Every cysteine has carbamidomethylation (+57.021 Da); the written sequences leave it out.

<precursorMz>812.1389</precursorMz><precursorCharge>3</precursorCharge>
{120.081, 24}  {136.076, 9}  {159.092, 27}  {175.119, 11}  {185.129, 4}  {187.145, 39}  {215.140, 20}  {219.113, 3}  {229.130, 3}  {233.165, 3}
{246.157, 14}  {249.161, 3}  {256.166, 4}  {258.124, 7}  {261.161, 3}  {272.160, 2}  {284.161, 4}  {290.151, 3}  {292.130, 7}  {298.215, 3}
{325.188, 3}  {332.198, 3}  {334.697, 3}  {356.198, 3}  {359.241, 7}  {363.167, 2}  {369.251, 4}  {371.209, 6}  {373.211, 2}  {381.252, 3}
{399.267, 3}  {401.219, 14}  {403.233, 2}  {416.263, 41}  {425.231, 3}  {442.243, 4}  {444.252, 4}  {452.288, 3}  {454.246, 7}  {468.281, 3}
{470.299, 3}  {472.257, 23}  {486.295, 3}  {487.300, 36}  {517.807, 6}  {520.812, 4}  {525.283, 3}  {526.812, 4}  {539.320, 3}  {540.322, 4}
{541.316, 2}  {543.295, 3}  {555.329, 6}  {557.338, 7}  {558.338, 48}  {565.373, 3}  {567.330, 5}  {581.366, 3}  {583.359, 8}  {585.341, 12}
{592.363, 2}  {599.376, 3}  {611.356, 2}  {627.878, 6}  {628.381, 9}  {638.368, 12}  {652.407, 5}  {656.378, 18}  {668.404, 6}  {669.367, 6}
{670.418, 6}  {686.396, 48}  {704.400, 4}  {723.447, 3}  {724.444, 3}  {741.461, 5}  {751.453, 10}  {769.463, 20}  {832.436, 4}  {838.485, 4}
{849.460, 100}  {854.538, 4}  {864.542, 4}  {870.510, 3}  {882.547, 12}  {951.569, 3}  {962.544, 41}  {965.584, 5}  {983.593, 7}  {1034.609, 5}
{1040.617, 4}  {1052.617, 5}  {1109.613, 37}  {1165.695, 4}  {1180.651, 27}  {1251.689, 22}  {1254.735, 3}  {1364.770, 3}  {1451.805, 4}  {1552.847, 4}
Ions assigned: {"y1": 175.119, "y2": 246.157, "y3": 359.241, "y4": 416.263, "y5": 487.300, "y6": 558.338, "y7": 686.396, "y8": 849.460, "y8 2+": 425.231, "y9": 962.544, "y10": 1109.613, "y11": 1180.651, "y12": 1251.689, "y13": 1364.770, "y14": 1451.805, "y15": 1552.847, "b2": 215.140, "b3": 401.219, "b4": 472.257, "b5": 585.341, "b6": 656.378, "b7": 769.463, "b8": 882.547, "b9": 983.593, "y2-NH3": 229.130, "y6-NH3": 541.316, "y7-NH3": 669.367, "y8-NH3": 832.436, "b4-H2O": 454.246, "b5-H2O": 567.330, "b6-H2O": 638.368, "b7-H2O": 751.453, "b8-H2O": 864.542, "b9-H2O": 965.584, "b10-H2O": 1052.617, "b11-H2O": 1165.695, "a2": 187.145, "a6": 628.381, "internal AL": 185.129, "internal AF": 219.113, "internal FL-CO": 233.165, "internal ALA": 256.166, "internal WA": 258.124, "internal FL": 261.161, "internal SLA": 272.160, "internal AAF": 290.151, "internal YQ": 292.130, "internal LAL": 298.215, "internal AFL": 332.198, "internal YQA": 363.167, "internal ALAL": 369.251, "internal LWA": 371.209, "internal TSLA": 373.211, "internal LAAF": 403.233, "internal WALA": 442.243, "imm F": 120.081, "imm Y": 136.076, "imm W": 159.092}
Interpretation: TLWALALLTSLAAFLYQAAGLAR, probability 99%
Modifications: none | Chemical formula: C116H184N28O29 | Calculated mass: 2433.3784 Da | Error: +6.8 ppm | Explained intensity: 83% | Bond coverage: 21 of 22 | Protein's organism: Homo sapiens | Observed mass: 2433.395 Da

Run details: Taxonomy: Homo sapiens. Protease for the digest: trypsin. Fragmentation technique: HCD.